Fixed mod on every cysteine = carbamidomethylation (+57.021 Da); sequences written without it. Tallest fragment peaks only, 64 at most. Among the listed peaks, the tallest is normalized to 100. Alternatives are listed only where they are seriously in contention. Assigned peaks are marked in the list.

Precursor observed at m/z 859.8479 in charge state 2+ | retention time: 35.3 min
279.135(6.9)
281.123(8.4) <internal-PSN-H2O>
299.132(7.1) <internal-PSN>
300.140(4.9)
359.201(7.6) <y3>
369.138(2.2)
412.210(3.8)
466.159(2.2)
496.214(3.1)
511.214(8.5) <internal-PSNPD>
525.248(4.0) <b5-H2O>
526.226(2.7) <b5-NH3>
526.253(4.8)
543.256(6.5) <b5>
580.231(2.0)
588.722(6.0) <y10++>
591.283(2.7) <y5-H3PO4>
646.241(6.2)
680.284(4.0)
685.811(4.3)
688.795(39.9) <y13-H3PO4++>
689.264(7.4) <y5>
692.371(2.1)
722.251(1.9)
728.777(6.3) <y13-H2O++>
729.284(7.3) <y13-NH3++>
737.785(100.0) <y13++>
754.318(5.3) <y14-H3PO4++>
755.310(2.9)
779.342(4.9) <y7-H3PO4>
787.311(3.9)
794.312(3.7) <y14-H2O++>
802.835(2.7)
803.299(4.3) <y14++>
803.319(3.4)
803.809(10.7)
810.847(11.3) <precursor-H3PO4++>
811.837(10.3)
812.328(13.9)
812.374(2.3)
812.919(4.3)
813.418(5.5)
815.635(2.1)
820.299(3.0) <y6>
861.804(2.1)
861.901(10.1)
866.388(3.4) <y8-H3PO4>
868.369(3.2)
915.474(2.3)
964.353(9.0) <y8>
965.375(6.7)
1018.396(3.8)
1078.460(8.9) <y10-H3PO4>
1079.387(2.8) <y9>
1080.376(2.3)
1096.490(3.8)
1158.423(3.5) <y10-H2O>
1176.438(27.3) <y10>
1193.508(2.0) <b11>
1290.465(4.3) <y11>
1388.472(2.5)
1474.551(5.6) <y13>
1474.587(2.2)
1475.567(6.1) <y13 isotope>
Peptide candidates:
  LMPSNPDSGMYS[+79.9663]PSR (confident)
Elemental formula: C68H108N19O27PS2 | Calculated mass: 1717.6841 Da | Matched intensity: 68% | Backbone bonds with an ion: 10 of 14 | Source protein: AT-rich interactive domain-containing protein 1A (ARID1A, O14497) | Protein positions: 1309-1323 | Measured neutral mass: 1717.681 Da | Specificity: one end was not made by the enzyme | Residues the ladder does not order: P3-S4, S8-G9, P13-R15

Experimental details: This sample is of Homo sapiens origin. Proteins were proteolysed with trypsin. Which instrument? autoflex.